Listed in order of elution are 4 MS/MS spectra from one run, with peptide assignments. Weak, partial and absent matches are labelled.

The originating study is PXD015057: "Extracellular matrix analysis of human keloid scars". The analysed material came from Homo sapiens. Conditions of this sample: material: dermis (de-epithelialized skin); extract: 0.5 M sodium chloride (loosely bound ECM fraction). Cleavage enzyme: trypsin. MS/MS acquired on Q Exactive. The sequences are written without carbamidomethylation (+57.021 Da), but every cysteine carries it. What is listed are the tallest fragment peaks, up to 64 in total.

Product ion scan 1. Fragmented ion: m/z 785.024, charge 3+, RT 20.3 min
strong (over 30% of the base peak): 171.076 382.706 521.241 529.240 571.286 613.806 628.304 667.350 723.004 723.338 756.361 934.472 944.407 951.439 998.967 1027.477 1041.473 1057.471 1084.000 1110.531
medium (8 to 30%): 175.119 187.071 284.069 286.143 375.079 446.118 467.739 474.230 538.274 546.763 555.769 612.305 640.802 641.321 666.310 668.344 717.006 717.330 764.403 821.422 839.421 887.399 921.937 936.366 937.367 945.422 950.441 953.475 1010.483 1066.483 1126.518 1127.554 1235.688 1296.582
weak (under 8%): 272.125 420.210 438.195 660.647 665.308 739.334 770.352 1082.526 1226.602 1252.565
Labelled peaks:
m/z 175.119: y1 +R
m/z 474.230: y4 +P(+15.99)GE
m/z 571.286: y5 +P
m/z 286.143: y5^2+
m/z 628.304: y6 +G
m/z 756.361: y7 +Q
m/z 887.399: y8 +M
m/z 1057.471: y10 +P(+15.99)G
m/z 529.240: y10^2+
m/z 921.937: y18^2+
m/z 950.441: y19^2+ +G
m/z 998.967: y20^2+ +P
m/z 1027.477: y21^2+ +G
m/z 1084.000: y22^2+ +P(+15.99)
m/z 723.004: y22^3+
m/z 187.071: b2 +GE
m/z 1041.473: b11
m/z 521.241: b11^2+
m/z 739.334: y7-NH3
m/z 272.125: a3
m/z 171.076: int P(+15.99)G
m/z 538.274: int P(+15.99)GPGGR
m/z 723.338: y22^3+ isotope
Top candidate: GEP(+15.99)GPGGRP(+15.99)GFPGTP(+15.99)GMQGPP(+15.99)GER
How sure: 75%

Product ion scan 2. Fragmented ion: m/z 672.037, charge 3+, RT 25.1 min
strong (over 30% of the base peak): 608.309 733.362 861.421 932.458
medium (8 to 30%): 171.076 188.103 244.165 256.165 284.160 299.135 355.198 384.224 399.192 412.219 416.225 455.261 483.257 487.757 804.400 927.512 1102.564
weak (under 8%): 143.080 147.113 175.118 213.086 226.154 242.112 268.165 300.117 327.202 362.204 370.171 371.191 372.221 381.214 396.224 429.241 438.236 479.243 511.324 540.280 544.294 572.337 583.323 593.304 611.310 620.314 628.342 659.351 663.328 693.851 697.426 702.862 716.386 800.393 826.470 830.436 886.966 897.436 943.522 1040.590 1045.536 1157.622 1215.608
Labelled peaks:
m/z 147.113: y1 +K
m/z 244.165: y2 +P
m/z 511.324: y5 +GPL
m/z 256.165: y5^2+
m/z 697.426: y7 +SV
m/z 826.470: y8 +E
m/z 927.512: y9 +T
m/z 1040.590: y10 +L
m/z 372.221: b6^2+
m/z 429.241: b7^2+ +N
m/z 226.154: y2-H2O
m/z 455.261: y9-H2O^2+
Top candidate: KLHINHNN(+0.98)LTESVGPLPK isolated at M+2
How sure: 70%
Other candidates: KLHINHN(+0.98)NLTESVGPLPK isolated at M+2, probability 15%
Source protein: Lumican (LUM, P51884) | Location: 120-137 | Species: Homo sapiens

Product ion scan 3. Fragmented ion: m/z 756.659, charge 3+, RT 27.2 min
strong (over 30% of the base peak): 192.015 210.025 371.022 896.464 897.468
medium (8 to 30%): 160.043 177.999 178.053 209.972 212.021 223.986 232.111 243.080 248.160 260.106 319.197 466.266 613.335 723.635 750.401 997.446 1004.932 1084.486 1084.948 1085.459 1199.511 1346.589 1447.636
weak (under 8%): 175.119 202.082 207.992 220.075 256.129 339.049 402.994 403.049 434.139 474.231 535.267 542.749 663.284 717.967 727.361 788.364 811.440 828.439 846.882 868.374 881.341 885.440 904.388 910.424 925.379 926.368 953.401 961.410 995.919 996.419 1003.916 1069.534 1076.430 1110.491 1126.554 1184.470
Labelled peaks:
m/z 248.160: y2 +TK
m/z 319.197: y3 +A
m/z 466.266: y4 +F
m/z 613.335: y5 +F
m/z 750.401: y6 +H
m/z 910.424: y7 +C
m/z 997.446: y8 +S
m/z 1084.486: y9 +S
m/z 542.749: y9^2+
m/z 1199.511: y10 +D
m/z 1346.589: y11 +F
m/z 1447.636: y12 +T
m/z 788.364: y13^2+ +K
m/z 1003.916: y17^2+
m/z 260.106: b2 +VC
m/z 232.111: a2
Top candidate: VCSNDN(+0.98)KTFDSSCHFFATK isolated at M+2
How sure: 50%
Other candidates: VCSN(+0.98)DNKTFDSSCHFFATK isolated at M+2, probability 40%
Source protein: SPARC (SPARC, P09486) | Location: 111-129 | Species: Homo sapiens

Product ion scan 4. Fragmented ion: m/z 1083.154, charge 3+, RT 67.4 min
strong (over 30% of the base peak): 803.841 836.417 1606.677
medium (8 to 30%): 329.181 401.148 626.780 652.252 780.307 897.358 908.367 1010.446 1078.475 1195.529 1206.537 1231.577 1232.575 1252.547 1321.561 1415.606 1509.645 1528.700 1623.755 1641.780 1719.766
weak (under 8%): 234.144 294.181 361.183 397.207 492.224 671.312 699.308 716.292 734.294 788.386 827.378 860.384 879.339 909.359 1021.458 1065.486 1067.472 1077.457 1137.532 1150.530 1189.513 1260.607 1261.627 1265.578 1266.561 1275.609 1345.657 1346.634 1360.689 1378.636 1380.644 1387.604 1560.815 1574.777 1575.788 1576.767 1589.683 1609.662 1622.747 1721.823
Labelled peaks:
m/z 361.183: y3 +GER
m/z 492.224: y4 +M
m/z 652.252: y5 +C
m/z 780.307: y7 +GA
m/z 908.367: y8 +Q
m/z 1021.458: y9 +L
m/z 1078.475: y10 +G
m/z 1206.537: y11 +Q
m/z 1321.561: y12 +D
m/z 1606.677: y15 +PGM
m/z 803.841: y15^2+
m/z 1719.766: y16 +I
m/z 860.384: y16^2+
m/z 1189.513: y11-NH3
m/z 1622.747: b14-NH3
m/z 401.148: int PGMD
m/z 1623.755: b14-NH3 isotope
Top candidate: NHTYN(+0.98)TYIGQGYIIPGMDQGLQGACMGER isolated at M+2
How sure: 45%
Other candidates: N(+0.98)HTYNTYIGQGYIIPGMDQGLQGACMGER isolated at M+2, probability 35%; NHTYNTYIGQ(+0.98)GYIIPGMDQGLQGACMGER isolated at M+2, probability 10%
Source protein: Peptidyl-prolyl cis-trans isomerase FKBP10 (FKBP10, Q96AY3) | Location: 310-338 | Species: Homo sapiens